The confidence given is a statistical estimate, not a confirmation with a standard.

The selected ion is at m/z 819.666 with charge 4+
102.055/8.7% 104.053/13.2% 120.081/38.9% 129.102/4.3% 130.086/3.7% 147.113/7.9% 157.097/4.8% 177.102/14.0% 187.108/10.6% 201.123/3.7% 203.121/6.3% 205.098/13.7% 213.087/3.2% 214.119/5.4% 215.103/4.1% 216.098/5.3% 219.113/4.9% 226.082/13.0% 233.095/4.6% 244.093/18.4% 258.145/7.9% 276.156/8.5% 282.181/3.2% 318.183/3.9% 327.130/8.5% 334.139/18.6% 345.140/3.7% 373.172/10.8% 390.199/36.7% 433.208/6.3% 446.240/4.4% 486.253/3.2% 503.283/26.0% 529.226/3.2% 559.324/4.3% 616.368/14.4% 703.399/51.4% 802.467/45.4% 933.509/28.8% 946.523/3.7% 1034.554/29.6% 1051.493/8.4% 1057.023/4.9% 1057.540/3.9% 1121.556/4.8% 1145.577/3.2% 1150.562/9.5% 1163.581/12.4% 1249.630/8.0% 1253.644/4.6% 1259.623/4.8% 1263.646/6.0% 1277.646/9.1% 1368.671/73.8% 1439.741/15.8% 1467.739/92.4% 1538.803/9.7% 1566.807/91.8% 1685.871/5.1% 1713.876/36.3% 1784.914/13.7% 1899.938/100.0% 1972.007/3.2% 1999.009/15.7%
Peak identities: y1 +K 147.11, y2 +E 276.16, y3 +N 390.20, y4 +L 503.28, y5 +L 616.37, y6 +S 703.40, y7 +V 802.47, y8 +M 933.51, y9 +T 1034.55, y11 +NE 1277.65, b2 +GF 205.10, b3 +I 318.18, b5 +GA 446.24, b6 +L 559.32, b9 +LHH 946.52, b12 +SGY 1253.64, b13 +D 1368.67, b14 +V 1467.74, b15 +V 1566.81, b16 +F 1713.88, b17 +A 1784.91, b18 +D 1899.94, b19 +V 1999.01, b20^2+ +N 1057.02, b21^2+ +E 1121.56, y1-H2O 129.10, y1-NH3 130.09, y2-H2O 258.15, y3-NH3 373.17, y4-NH3 486.25, y10-H2O 1145.58, y11-H2O 1259.62, a2 177.10, a14 1439.74, a15 1538.80, a16 1685.87, internal VS 187.11, internal SL 201.12, internal VN 214.12, internal DV 215.10, internal NE-CO 216.10, internal FA 219.11, internal NE-H2O 226.08, internal TM 233.10, internal NE 244.09, internal NET-H2O 327.13, internal FAD 334.14, internal NET 345.14, internal VFAD 433.21, imm E 102.06, imm M 104.05, imm F 120.08
Proposed sequence: GFIGALLHHSGYDVVFADVNETMVSLLNEK
Chance of being right: 0.99
Next best: none
Matched intensity: 93%
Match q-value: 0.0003
Protein match: Mannitol-1-phosphate 5-dehydrogenase (mtlD, P42957)
Residues: 14-43
Observed mass: 3274.635 Da

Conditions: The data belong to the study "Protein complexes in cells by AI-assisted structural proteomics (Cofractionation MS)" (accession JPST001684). Organism of origin: Bacillus subtilis subsp. subtilis str. 168. Sample conditions: strain: 168. The digestion used trypsin. The instrument used was Q Exactive.